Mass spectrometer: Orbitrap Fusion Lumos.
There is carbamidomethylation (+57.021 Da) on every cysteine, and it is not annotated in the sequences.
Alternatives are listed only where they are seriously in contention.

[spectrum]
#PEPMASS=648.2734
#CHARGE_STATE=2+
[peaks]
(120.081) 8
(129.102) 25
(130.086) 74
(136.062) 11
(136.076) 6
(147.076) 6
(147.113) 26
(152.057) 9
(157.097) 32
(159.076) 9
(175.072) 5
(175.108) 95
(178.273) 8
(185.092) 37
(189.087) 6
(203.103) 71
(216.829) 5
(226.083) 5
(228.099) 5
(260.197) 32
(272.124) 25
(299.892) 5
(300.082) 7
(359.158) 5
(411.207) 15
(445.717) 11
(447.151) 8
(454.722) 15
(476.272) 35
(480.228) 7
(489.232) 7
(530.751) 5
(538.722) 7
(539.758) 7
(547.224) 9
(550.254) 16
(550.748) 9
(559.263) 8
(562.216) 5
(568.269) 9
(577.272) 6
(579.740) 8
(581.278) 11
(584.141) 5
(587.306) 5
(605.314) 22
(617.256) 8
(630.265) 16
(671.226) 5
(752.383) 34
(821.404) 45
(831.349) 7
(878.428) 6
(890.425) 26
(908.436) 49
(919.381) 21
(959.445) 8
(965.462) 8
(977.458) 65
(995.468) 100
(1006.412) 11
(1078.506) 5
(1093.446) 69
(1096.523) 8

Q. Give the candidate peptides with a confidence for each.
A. TTSSS[+79.9663]FESEIK (99%)

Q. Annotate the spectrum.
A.
147.113,y1
260.197,y2
476.272,y4
605.314,y5
752.383,y6
919.381,y7
1006.412,y8
1093.446,y9
547.224,y9++
203.103,b2
129.102,y1-H2O
130.086,y1-NH3
587.306,y5-H2O
821.404,y7-H3PO4
411.207,y7-H3PO4++
908.436,y8-H3PO4
454.722,y8-H3PO4++
995.468,y9-H3PO4
1096.523,y10-H3PO4
185.092,b2-H2O
272.124,b3-H2O
359.158,b4-H2O
175.108,a2
147.076,int. SS-CO
175.072,int. SS
189.087,int. TS
120.081,imm. F

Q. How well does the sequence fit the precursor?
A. That is an error of -0.6 ppm, since the calculated m/z is 648.2738.